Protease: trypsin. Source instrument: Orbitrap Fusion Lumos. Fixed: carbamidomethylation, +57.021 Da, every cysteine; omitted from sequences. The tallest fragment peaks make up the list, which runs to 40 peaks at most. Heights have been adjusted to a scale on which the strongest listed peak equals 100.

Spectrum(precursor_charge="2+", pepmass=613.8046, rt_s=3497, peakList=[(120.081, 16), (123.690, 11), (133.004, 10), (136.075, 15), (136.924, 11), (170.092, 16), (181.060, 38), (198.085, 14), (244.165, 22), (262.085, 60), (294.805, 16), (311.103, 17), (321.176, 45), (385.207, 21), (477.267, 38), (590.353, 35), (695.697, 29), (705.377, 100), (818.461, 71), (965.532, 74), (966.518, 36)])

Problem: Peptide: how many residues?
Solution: Number of residues: 11.

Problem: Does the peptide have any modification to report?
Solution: Yes, the peptide bears oxidation on M2.

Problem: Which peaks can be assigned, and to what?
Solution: y7 (705.377) | y9 (965.532) | y8 (818.461) | b2 (262.085) | y3 (321.176) | y5 (477.267) | y6 (590.353) | internal DIGV (385.207) | F immonium (120.081)

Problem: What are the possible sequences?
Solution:
#1 NM[+15.9949]FIDIGVSSK (90%)

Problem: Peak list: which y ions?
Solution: y3, y5, y6, y7, y8 and y9.

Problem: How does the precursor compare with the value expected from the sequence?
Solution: The calculated value is m/z 613.8079, and the resulting error is -5.4 ppm.

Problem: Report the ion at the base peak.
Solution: m/z 705.377 = y7; the last 7 residues (DIGVSSK), charge 1+.